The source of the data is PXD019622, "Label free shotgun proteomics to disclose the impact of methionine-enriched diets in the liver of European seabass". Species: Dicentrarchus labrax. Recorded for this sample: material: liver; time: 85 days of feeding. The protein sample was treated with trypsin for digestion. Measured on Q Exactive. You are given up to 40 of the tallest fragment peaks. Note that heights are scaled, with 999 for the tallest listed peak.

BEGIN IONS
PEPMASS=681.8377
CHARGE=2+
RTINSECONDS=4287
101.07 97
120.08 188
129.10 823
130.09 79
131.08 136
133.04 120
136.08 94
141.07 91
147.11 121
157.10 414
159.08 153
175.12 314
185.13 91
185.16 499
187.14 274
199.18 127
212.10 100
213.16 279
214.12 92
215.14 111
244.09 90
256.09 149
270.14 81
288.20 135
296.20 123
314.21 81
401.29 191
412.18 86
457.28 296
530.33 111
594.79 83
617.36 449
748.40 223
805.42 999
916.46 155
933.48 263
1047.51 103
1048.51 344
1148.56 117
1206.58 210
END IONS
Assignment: GVGTDQGMSEILR (near certain)
Modifications: none; Calculated mass: 1361.6609 Da; Precursor mass error: -0.0 ppm; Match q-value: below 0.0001
What each peak is:
101.07 imm(Q)
129.10 a2
131.08 int. GT-CO
141.07 int. GT-H2O
157.10 b2
159.08 int. GT
175.12 y1
214.12 b3
244.09 int. DQ
288.20 y2
401.29 y3
412.18 b5-H2O
530.33 y4
594.79 y11-H2O++
617.36 y5
748.40 y6
805.42 y7
916.46 y8-NH3
933.48 y8
1048.51 y9
1206.58 y11